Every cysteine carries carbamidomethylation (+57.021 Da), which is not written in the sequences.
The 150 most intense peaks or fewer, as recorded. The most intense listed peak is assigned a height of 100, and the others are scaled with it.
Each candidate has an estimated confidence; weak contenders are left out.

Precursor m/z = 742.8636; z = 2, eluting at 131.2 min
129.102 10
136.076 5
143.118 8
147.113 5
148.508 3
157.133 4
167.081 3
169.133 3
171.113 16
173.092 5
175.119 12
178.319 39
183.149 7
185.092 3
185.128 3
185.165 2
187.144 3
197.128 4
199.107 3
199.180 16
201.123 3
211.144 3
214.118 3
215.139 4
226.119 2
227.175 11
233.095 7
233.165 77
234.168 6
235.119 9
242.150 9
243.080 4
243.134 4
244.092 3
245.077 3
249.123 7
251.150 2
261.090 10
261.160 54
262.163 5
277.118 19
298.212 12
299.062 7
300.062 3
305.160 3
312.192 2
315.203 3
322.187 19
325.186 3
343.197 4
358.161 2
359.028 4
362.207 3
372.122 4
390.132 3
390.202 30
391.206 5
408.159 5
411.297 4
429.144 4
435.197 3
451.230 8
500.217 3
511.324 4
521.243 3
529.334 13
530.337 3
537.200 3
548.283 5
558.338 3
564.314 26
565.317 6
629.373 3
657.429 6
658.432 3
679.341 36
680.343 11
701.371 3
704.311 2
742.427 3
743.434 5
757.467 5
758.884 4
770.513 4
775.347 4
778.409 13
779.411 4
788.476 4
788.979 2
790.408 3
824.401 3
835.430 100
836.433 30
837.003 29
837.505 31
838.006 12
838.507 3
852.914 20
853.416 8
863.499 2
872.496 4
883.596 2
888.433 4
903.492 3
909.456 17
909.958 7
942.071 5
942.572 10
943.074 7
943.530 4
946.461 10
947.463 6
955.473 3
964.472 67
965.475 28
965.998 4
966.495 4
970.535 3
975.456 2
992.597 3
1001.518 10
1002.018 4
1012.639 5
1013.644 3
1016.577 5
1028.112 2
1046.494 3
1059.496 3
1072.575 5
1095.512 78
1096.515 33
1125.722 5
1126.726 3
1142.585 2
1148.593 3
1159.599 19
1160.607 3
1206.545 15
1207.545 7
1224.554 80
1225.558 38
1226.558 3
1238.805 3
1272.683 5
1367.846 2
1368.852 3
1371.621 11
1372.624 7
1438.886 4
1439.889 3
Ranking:
1) LFEMEGVDLEFR 90%
Mods: none
Error: +7.4 ppm
Backbone bonds with an ion: 11 of 11
Precursor neutral mass: 1483.713 Da
Order taken from the database: none
What each peak is: 175.119 (y1+), 322.187 (y2+), 451.230 (y3+), 564.314 (y4+), 679.341 (y5+), 778.409 (y6+), 835.430 (y7+), 964.472 (y8+), 1095.512 (y9+), 1224.554 (y10+), 1371.621 (y11+), 261.160 (b2+), 390.202 (b3+), 521.243 (b4+), 305.160 (y2-NH3+), 946.461 (y8-H2O+), 1206.545 (y10-H2O+), 233.165 (a2+), 362.207 (a3+), 215.139 (internal-LE-CO), 233.095 (internal-EM-CO), 243.080 (internal-EM-H2O), 243.134 (internal-LE), 249.123 (internal-FE-CO), 261.090 (internal-EM), 277.118 (internal-FE), 358.161 (internal-DLE), 372.122 (internal-EME-H2O), 390.132 (internal-EME), 408.159 (internal-FEM), 537.200 (internal-FEME), 234.168 (a2+ isotope), 262.163 (b2+ isotope), 391.206 (b3+ isotope), 565.317 (y4+ isotope), 680.343 (y5+ isotope), 779.411 (y6+ isotope), 836.433 (y7+ isotope), 947.463 (y8-H2O+ isotope), 965.475 (y8+ isotope), 1096.515 (y9+ isotope), 1207.545 (y10-H2O+ isotope), 1225.558 (y10+ isotope), 1226.558 (y10+ 2nd isotope), 1372.624 (y11+ isotope)

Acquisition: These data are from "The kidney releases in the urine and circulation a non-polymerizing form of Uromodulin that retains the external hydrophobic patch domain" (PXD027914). Experimental condition: organism: Homo sapiens; method: Orbitrap Fusion Lumos, trypsin digest, EThcD. The proteins had been digested by trypsin. Peptide fragmentation: HCD.